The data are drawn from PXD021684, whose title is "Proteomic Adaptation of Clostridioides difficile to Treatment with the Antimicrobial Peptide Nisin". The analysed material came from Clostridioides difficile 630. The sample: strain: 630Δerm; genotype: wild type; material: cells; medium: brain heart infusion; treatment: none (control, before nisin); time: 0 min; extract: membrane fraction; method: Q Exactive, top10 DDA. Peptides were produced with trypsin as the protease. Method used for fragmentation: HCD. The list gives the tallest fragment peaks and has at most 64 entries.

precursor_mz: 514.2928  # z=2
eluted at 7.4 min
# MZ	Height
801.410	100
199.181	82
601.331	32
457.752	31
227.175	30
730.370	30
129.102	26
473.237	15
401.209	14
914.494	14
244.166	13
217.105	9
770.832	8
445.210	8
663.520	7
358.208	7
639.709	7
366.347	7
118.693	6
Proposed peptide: LLAEKDNPK
Confidence: 0.99
Next best: none
PTMs: none
Monoisotopic mass: 1026.5710 Da
Precursor mass error: +0.1 ppm
Explained intensity: 88%
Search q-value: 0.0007
Measured neutral mass: 1026.571 Da
Peak assignments: 129.102 y1-H2O, 199.181 a2, 227.175 b2, 244.166 y2, 358.208 y3, 401.209 y7(2+), 457.752 y8(2+), 473.237 y4, 601.331 y5, 730.370 y6, 801.410 y7, 914.494 y8